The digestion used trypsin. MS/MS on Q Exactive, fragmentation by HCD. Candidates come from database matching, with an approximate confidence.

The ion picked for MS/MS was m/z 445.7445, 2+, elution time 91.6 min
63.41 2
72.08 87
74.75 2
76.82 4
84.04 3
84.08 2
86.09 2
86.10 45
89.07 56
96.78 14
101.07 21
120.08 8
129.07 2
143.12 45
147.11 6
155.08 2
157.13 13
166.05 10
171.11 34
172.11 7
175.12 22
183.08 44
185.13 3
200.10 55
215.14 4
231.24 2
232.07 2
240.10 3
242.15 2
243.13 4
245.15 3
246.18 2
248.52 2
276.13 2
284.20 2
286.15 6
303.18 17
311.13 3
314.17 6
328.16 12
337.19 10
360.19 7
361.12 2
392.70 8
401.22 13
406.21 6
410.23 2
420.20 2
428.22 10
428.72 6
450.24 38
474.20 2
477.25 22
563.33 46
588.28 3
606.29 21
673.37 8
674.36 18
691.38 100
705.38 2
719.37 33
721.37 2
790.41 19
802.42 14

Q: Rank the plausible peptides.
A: AQQLFQR (prob. 99%)

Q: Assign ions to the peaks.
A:
84.04	immonium Q-NH3
86.10	immonium L/I
101.07	immonium Q
120.08	immonium F
172.11	a_2
175.12	y_1
183.08	b_2-NH3
200.10	b_2
242.15	int. QL
276.13	int. FQ
286.15	y_2-NH3
303.18	y_2
311.13	b_3-NH3
328.16	b_3
410.23	y_6++
450.24	y_3
563.33	y_4
674.36	y_5-NH3
691.38	y_5
802.42	y_6-NH3
Probably co-isolated: VALEAC[Carbamidomethyl]VK, charge 2, m/z 445.24; its peaks: y_1 147.11, b_2 171.11, y_2 246.18, b_3 284.20, y_3 406.21, y_4 477.25, y_5 606.29, y_6 719.37, y_7 790.41